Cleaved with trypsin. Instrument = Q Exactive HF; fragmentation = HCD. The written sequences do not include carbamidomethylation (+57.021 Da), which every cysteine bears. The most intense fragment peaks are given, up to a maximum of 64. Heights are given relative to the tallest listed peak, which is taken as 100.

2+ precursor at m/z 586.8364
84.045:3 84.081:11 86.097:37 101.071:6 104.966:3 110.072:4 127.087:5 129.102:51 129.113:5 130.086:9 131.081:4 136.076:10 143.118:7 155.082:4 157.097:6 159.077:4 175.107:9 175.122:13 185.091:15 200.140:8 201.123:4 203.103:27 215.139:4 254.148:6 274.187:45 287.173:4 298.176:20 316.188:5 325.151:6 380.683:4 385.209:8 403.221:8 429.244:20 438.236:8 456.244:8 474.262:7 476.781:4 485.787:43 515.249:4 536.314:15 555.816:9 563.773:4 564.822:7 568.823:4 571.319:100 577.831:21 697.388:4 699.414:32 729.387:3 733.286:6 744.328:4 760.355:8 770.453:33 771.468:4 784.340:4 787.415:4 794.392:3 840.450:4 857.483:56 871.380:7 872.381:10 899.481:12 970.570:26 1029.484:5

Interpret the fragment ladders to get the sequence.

Precursor at m/z 586.8364 and 2+, hence neutral mass 1171.658 Da.

y ions: C-terminus first, starting mass water plus a proton (19.018):
y1 175.122: +156.104 = R
y2 274.187: +99.065 = V
y? 571.319: +297.132 = a stretch that the mass alone does not identify
y? 857.483: +286.164 = a stretch that the mass alone does not identify
y? 970.570: +113.087 = L/I
Beyond the last y ion, up to the whole peptide (MH+): 202.10 = a mass that would fit A + M, or T + T

b ladder as read from the N-terminus, with a proton (1.007) as the base:
b2 203.103: +202.096 = a mass that would fit A + M, or T + T
b3 316.188: +113.085 = L/I
b4 403.221: +87.033 = S
b5 474.262: +71.041 = A
b7 699.414: +225.152 = a mass that would fit K + P
b8 770.453: +71.039 = A
b9 899.481: +129.028 = E
From the last b ion to the whole peptide (MH+ - H2O): 255.17 = a mass that would fit R + V

Between the cleavages of b 474.262 and y 571.319, by the precursor mass: 128.09 = K
Between the cleavages of b 699.414 and y 571.319, by the precursor mass: 97.06 = P

So far the sequence reads [202.096]LSAKPAEVR, with masses in place of the unread parts. Any L could be I.

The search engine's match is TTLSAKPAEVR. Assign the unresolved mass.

202.096 = TT (calculated 202.095)
Peptide mass: 1171.656 Da (calculated).

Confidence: 99%
Peak identities:
84.045 imm(E-H2O)
84.081 imm(K-NH3)
86.097 imm(L/I)
129.113 imm(R)
131.081 int. SA-CO
159.077 int. SA
175.107 a2
175.122 y1
185.091 b2-H2O
200.140 int. AK
201.123 int. LS
203.103 b2
215.139 int. TL
274.187 y2
287.173 int. SAK
298.176 b3-H2O
316.188 b3
385.209 b4-H2O
403.221 b4
429.244 y8(2+)
456.244 b5-H2O
474.262 b5
476.781 y9-H2O(2+)
485.787 y9(2+)
536.314 y10(2+)
571.319 y5
577.831 prec-H2O(2+)
699.414 b7
770.453 b8
840.450 y8-NH3
857.483 y8
899.481 b9
970.570 y9